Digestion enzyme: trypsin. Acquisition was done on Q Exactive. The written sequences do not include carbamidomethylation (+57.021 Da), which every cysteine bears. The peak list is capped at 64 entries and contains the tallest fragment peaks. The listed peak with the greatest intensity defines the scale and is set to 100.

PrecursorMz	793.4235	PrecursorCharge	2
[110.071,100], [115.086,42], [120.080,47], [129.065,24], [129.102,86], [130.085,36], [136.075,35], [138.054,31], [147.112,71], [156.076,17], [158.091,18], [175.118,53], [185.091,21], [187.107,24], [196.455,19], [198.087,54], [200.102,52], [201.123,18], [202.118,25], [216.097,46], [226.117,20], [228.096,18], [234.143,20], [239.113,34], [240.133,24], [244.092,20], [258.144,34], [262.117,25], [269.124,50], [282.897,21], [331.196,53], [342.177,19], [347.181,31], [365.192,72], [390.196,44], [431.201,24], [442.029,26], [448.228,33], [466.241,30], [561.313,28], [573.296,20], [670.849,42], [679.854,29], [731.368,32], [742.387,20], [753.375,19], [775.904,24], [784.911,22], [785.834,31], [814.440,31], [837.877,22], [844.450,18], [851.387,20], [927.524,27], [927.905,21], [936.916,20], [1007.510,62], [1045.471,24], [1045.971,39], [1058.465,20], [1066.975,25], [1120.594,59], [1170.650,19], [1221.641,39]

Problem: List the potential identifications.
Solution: LNHTIYINNLNEK (0.99)

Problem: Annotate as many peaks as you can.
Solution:
| m/z | ion |
|---|---|
| 110.07 | imm H |
| 129.10 | y1-H2O |
| 130.09 | y1-NH3 |
| 136.08 | imm Y |
| 147.11 | y1 |
| 258.14 | y2-H2O |
| 342.18 | internal-INN |
| 347.18 | b3-H2O |
| 365.19 | b3 |
| 390.20 | y3 |
| 448.23 | b4-H2O |
| 466.24 | b4 |
| 561.31 | b5-H2O |
| 670.85 | y11-H2O(2+) |
| 679.85 | y11(2+) |
| 731.37 | y6 |
| 742.39 | b6 |
| 844.45 | y7 |
| 1007.51 | y8 |
| 1120.59 | y9 |
| 1221.64 | y10 |